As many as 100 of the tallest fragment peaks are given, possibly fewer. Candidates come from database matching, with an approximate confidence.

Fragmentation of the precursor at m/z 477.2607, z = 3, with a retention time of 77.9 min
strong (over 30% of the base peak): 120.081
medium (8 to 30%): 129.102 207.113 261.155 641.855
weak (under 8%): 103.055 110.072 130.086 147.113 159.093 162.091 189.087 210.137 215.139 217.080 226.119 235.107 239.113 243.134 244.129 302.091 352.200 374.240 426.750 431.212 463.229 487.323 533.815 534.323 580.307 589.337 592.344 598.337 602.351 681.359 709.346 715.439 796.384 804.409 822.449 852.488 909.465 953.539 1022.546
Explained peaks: 147.113 y1 +K; 261.155 y2 +N; 374.240 y3 +I; 487.323 y4 +I; 602.351 y5 +D; 715.439 y6 +L; 852.488 y7 +H; 426.750 y7^2+; 953.539 y8 +T; 533.815 y9^2+ +L; 598.337 y10^2+ +E; 641.855 y11^2+ +S; 235.107 b2 +FS; 129.102 y1-H2O; 130.086 y1-NH3; 244.129 y2-NH3; 589.337 y10-H2O^2+; 463.229 b8-H2O^2+; 207.113 a2; 189.087 SE-CO internal; 215.139 LT internal; 217.080 SE internal; 239.113 TH internal; 243.134 EL internal; 352.200 LTH internal; 431.212 SELT internal; 110.072 imm(H); 120.081 imm(F)
Match: FSELTHLDIINK 99%
Formula: C65H104N16O20
Monoisotopic mass: 1428.7613 Da
Explained intensity: 83%
Bond coverage: 11 of 11
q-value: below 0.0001
Precursor neutral mass: 1428.760 Da
Residues whose order the peaks leave open: none

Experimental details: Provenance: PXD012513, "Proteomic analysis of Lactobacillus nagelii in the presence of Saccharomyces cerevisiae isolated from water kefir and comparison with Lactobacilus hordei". Label-free proteomics of water kefir lactic acid bacteria (Lactobacillus nagelii and Lactobacillus hordei) grown alone or in co-culture with Saccharomyces cerevisiae, to predict metabolic exchange between bacteria and yeast. Cultures were grown in water kefir medium for 10 h in triplicate; this dataset holds a single-culture L. hordei run. Recorded for this sample: organism: Liquorilactobacillus hordei; strain: TMW 1.1822; material: whole culture cells; treatment: none (single culture); time: 10 hour; medium: water kefir medium. Digestion: trypsin. Spectra were acquired by HCD fragmentation; the instrument was Q Exactive HF.